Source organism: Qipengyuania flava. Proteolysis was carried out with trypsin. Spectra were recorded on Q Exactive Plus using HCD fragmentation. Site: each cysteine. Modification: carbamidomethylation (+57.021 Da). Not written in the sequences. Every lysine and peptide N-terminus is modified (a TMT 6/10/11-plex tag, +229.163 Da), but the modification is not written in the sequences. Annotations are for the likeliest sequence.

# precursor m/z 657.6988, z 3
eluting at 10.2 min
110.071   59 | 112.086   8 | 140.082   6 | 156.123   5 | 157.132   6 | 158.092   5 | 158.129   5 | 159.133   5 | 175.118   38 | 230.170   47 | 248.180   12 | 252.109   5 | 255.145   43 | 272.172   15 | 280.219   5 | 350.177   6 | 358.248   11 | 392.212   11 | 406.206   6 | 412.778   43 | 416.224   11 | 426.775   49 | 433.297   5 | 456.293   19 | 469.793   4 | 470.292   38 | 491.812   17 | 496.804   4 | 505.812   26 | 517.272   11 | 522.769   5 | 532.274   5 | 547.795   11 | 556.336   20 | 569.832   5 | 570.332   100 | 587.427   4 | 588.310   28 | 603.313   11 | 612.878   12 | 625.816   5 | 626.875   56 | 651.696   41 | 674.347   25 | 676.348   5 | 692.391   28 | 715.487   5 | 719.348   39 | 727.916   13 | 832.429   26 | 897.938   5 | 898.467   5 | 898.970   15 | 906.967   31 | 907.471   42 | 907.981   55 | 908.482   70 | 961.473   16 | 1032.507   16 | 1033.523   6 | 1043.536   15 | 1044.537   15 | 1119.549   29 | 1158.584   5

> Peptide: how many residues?
15 residues in total.

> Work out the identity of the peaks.
175.12 y1+ +R, 272.17 y2+ +P, 416.22 y4+ +GS, 517.27 y5+ +T, 588.31 y6+ +A, 719.35 y7+ +M, 832.43 y8+ +L, 961.47 y9+ +E, 1032.51 y10+ +A, 1119.55 y11+ +S, 587.43 b1+ +K, 715.49 b3+ +AG, 358.25 b3++, 426.78 b4++ +H, 470.29 b5++ +S, 505.81 b6++ +A, 570.33 b7++ +E, 626.88 b8++ +L, 692.39 b9++ +M, 727.92 b10++ +A, 158.09 y1-NH3+, 255.15 y2-NH3+, 496.80 b6-H2O++, 651.70 parent-H2O+++, 110.07 imm H, 112.09 imm R-NH3, 230.17 tag ion

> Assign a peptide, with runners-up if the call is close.
KAGHSAELMATGSPR (near certain)